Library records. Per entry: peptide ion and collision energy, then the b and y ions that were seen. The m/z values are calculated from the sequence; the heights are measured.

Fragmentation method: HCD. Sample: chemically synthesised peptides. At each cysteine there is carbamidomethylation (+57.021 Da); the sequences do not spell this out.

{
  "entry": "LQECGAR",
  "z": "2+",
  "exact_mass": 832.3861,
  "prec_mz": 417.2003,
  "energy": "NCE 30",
  "mz_array": [175.119,242.150,303.178,463.208,592.251,720.309],
  "intensity_array": [19,26,17,32,100,18],
  "label": ["y1","b2","y3","y4","y5","y6"]
}

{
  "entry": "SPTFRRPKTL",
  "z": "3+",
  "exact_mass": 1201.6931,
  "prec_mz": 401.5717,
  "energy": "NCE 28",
  "mz_array": [132.102,185.092,233.150,458.297,459.288,485.783,509.811,536.307,558.338],
  "intensity_array": [11,6,4,2,7,24,83,15,100],
  "label": ["y1","b2","y2","y4","y7^2","b8^2","y8^2","b9^2","y9^2"]
}

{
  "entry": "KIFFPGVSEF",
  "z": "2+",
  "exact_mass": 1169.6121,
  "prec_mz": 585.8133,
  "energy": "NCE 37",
  "mz_array": [166.086,242.186,317.192,382.161,389.255,536.323,633.376,635.304,690.397,782.372,789.466,876.498,1005.540],
  "intensity_array": [100,4,2,5,15,28,2,23,28,2,12,4,3],
  "label": ["y1","b2","b5^2","y3","b3","b4","b5","y6","b6","y7","b7","b8","b9"]
}

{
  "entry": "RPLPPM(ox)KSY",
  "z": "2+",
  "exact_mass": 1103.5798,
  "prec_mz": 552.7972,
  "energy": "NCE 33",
  "mz_array": [182.081,232.653,254.161,269.113,281.179,354.697,367.245,397.208,418.744,462.260,464.298,561.351,641.296,708.386,738.349,836.481],
  "intensity_array": [18,21,29,23,10,8,100,20,8,46,16,4,8,69,23,15],
  "label": ["y1","b4^2","b2","y2","b5^2","b6^2","b3","y3","b7^2","b8^2","b4","b5","y5","b6","y6","b7"]
}

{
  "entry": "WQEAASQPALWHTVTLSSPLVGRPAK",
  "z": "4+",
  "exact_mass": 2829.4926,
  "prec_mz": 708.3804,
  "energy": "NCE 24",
  "mz_array": [315.145,315.203,419.269,444.188,462.785,506.301,515.225,521.639,528.325,583.665,586.262,613.367,621.360,627.394,662.901,677.390,713.425,720.076,740.478,749.087,772.766,781.954,796.445,801.353,803.394,837.531,839.459,874.994,882.145,895.470,924.562,931.536,967.055,1011.595,1015.581,1079.610,1123.126,1158.645],
  "intensity_array": [84,3,58,24,13,5,13,5,24,5,8,5,3,24,8,50,11,5,8,32,34,18,39,5,3,32,89,21,8,3,5,11,5,5,100,5,8,5],
  "label": ["b2","y3","y8^2","b3","y9^2","y10^2","b4","y15^3","y5","y16^3","b5","y12^2","y17^3","y6","y13^2","y19^3","y14^2","y20^3","y7","y21^3","y22^3","y15^2","y23^3","b7","b14^2","y8","y24^3","y16^2","y25^3","b25^3","y9","y17^2","y18^2","y10","y19^2","y20^2","y21^2","y22^2"]
}

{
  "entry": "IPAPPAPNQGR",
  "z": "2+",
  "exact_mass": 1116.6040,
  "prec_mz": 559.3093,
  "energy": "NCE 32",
  "mz_array": [211.144,282.181,286.151,370.196,379.234,418.722,454.241,502.767,571.295,642.332,739.385,836.437,907.474,1004.527],
  "intensity_array": [8,3,1,7,2,100,1,3,6,3,19,16,12,3],
  "label": ["b2","b3","y5^2","y7^2","b4","y8^2","y9^2","y10^2","y5","y6","y7","y8","y9","y10"]
}

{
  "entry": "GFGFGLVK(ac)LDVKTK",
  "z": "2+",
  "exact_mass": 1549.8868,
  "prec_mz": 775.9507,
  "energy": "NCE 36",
  "mz_array": [147.113,205.097,248.160,262.119,376.255,409.187,437.274,466.208,475.324,486.808,543.350,571.861,579.293,590.351,645.395,673.906,678.361,703.435,747.440,848.466,873.540,972.609,1076.578,1085.693,1142.714,1289.783,1346.804],
  "intensity_array": [12,74,39,100,48,4,6,6,54,10,5,9,7,44,4,4,3,51,1,1,92,69,1,19,60,5,13],
  "label": ["y1","b2","y2","b3","y3","b4","y7^2","b5","y4","y8^2","y9^2","y10^2","b6","y5","y11^2","y12^2","b7","y6","y13^2","b8","y7","y8","b10","y9","y10","y11","y12"]
}

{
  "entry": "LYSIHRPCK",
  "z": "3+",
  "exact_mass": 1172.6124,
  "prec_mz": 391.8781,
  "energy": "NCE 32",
  "mz_array": [147.113,307.143,349.182,404.196,405.724,449.240,530.771,560.297,697.356,810.440,897.472],
  "intensity_array": [9,11,100,33,32,63,44,40,91,17,13],
  "label": ["y1","y2","y5^2","y3","y6^2","y7^2","y8^2","y4","y5","y6","y7"]
}

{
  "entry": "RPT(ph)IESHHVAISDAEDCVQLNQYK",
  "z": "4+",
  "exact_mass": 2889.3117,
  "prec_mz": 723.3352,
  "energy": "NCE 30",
  "mz_array": [147.113,254.161,310.176,397.214,438.235,519.729,526.763,532.251,552.278,569.264,604.782,613.607,661.324,665.362,666.951,677.302,762.354,793.420,797.872,841.888,862.394,892.489,919.907,999.922,1052.519,1113.486,1137.520,1167.546],
  "intensity_array": [19,34,25,8,12,17,6,7,54,19,40,19,37,71,10,6,71,100,80,10,61,41,56,23,11,12,11,12],
  "label": ["y1","b2","y2","y6^2","y3","b8^2","y8^2","b14^3","y4","b9^2","b10^2","b16^3","b11^2","y5","b17^3","b5","b13^2","y6","b14^2","y14^2","b15^2","y7","b16^2","b17^2","y8","b19^2","b9","y9"]
}

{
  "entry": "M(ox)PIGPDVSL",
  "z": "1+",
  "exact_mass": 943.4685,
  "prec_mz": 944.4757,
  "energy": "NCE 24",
  "mz_array": [245.095,358.180,415.201,512.254,530.282,587.304,627.281,700.388,726.349,797.440,813.381],
  "intensity_array": [9,38,20,2,31,100,16,37,98,14,29],
  "label": ["b2","b3","b4","b5","y5","y6","b6","y7","b7","y8","b8"]
}

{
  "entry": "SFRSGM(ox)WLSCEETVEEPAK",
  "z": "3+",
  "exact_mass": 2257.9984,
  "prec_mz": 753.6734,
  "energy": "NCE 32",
  "mz_array": [147.113,218.150,315.203,391.209,434.692,444.245,491.234,534.750,573.288,672.356,682.298,773.404,868.377,902.447,981.461,1031.489,1068.493,1191.520,1228.524,1278.552],
  "intensity_array": [23,6,100,7,18,23,7,7,39,26,57,56,79,41,32,37,17,25,9,48],
  "label": ["y1","y2","y3","b3","b7^2","y4","b8^2","b9^2","y5","y6","b6","y7","b7","y8","b8","y9","b9","y10","b10","y11"]
}

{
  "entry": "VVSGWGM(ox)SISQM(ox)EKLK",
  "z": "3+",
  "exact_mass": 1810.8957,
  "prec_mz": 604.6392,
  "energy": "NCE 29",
  "mz_array": [147.113,199.144,260.197,286.176,388.292,517.334,540.292,586.298,613.810,642.320,664.370,735.360,763.871,792.428,807.387,856.921,879.460,992.544,1079.577,1283.633],
  "intensity_array": [5,25,4,2,2,2,2,1,5,15,2,11,12,2,100,11,12,2,5,2],
  "label": ["y1","b2","y2","b3","y3","y4","y9^2","b6","y10^2","y11^2","y5","y12^2","y13^2","y6","y14^2","y15^2","y7","y8","y9","y11"]
}